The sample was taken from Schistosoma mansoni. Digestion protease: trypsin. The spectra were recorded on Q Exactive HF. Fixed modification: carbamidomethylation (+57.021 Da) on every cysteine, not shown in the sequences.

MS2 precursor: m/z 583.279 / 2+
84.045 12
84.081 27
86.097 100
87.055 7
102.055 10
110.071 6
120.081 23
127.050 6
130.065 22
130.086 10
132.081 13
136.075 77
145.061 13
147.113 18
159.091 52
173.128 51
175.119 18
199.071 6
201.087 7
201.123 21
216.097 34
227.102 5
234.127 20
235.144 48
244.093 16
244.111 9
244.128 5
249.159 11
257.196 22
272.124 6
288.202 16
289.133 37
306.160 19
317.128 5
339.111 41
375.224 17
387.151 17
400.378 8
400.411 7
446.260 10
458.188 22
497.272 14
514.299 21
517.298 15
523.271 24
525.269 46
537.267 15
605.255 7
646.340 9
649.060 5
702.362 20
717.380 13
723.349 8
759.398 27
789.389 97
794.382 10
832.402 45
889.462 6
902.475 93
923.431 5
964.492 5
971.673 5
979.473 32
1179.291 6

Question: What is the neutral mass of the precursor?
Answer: With 1.00728 as the proton mass, (m/z − 1.00728) × 2 = 1164.543 Da.

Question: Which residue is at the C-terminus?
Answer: It is lysine (K).

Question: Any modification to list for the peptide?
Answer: No, none to report.

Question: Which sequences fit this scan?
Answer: WFDAEAAIDK
Match probability: 99%

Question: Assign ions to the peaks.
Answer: 84.045 -> Imm-E-18; 84.081 -> Imm-K-17; 86.097 -> Imm-L/I; 102.055 -> Imm-E; 120.081 -> Imm-F; 130.086 -> y(1)-17; 147.113 -> y(1); 159.091 -> Imm-W; 244.128 -> y(2)-18; 272.124 -> internal AEA; 306.160 -> a(2); 375.224 -> y(3); 387.151 -> internal DAEA; 446.260 -> y(4); 517.298 -> y(5); 646.340 -> y(6); 717.380 -> y(7); 832.402 -> y(8); 979.473 -> y(9)
Looks chimeric with: VYLSGMPELR, charge 2, m/z 582.81; its peaks: 175.119 -> y(1); 288.202 -> y(2); 514.299 -> y(4); 702.362 -> y(6); 789.389 -> y(7); 902.475 -> y(8)